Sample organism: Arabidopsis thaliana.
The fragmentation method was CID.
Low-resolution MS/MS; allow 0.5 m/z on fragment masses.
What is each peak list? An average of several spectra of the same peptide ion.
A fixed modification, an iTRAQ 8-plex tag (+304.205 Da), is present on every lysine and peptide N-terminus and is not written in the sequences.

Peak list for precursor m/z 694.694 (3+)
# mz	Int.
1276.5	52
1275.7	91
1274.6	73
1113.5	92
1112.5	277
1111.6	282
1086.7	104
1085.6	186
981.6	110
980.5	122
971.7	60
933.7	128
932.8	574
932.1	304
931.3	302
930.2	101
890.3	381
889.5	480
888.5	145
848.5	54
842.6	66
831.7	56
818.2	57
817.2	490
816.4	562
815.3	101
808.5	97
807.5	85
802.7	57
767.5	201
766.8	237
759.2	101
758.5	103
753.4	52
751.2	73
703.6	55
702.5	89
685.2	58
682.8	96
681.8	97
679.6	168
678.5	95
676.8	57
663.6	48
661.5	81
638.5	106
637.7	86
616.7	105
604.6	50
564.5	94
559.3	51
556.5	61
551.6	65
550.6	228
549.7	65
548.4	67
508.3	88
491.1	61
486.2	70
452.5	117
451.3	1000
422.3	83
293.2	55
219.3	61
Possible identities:
1. ANDFDLMYEQ[+0.9840]VK (confidence 90%)
2. AN[+0.9840]DFDLMYEQVK (confidence 5%)
The site of the modification is ambiguous.
Modifications: deamidation on Q10
Molecular formula: C79[13C]14H144N20[15N]2O29S
Explained intensity: 36%
Bond coverage: 6 of 11
Annotation for the first candidate:
451.3 → y1
452.5 → y1 M+1
491.1 → b6++
550.6 → y2
551.6 → y2 M+1
556.5 → b7++
637.7 → b8++
661.5 → y3-H2O
679.6 → y3
702.5 → b9++
766.8 → b10++
807.5 → b11-H2O++
808.5 → y4
816.4 → b11++
971.7 → y5
980.5 → b6
1111.6 → b7
1274.6 → b8